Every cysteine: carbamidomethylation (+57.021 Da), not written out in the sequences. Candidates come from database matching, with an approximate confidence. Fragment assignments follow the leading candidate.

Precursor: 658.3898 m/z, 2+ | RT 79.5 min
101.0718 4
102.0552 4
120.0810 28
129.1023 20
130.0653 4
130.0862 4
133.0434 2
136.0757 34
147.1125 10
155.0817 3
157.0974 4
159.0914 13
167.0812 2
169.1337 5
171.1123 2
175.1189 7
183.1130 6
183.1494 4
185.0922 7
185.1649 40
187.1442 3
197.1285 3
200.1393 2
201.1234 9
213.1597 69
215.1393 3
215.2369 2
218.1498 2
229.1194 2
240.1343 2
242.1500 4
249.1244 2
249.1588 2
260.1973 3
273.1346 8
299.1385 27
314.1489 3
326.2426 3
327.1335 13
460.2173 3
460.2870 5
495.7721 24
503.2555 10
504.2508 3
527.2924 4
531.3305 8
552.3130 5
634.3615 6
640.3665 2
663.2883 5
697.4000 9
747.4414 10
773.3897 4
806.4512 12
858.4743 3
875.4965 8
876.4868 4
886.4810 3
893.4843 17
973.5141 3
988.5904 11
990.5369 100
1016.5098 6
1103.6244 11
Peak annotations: y1 +R = 175.1189, y4 +LTA = 460.2870, y7 +FQA = 806.4512, y8 +S = 893.4843, y9 +P = 990.5369, y9^2 = 495.7721, y10 +I = 1103.6244, y10^2 = 552.3130, b2 +IV = 213.1597, b3 +I = 326.2426, y9-17 = 973.5141, a2 = 185.1649, PS-28 internal = 157.0974, PS-18 internal = 167.0812, PS internal = 185.0922, LT-28 internal = 187.1442, LT-18 internal = 197.1285, LT internal = 215.1393, PSFQ internal = 460.2173, imm(Q) = 101.0718, imm(F) = 120.0810
Plausible peptides:
- IVIPSFQALTAR (0.99)
Modified residues: none; Elemental formula: C61H102N16O16; Termini: one end was not made by the enzyme; Order taken from the database: I1-V2, F6-A8, L9-A11

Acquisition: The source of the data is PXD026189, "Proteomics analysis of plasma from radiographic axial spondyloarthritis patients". The origin of the sample is Homo sapiens. The sample: material: depleted plasma; treatment: adalimumab; clinical group: axial spondyloarthritis, non-responder. Peptides were produced with trypsin as the protease. For these measurements the instrument was Q Exactive HF.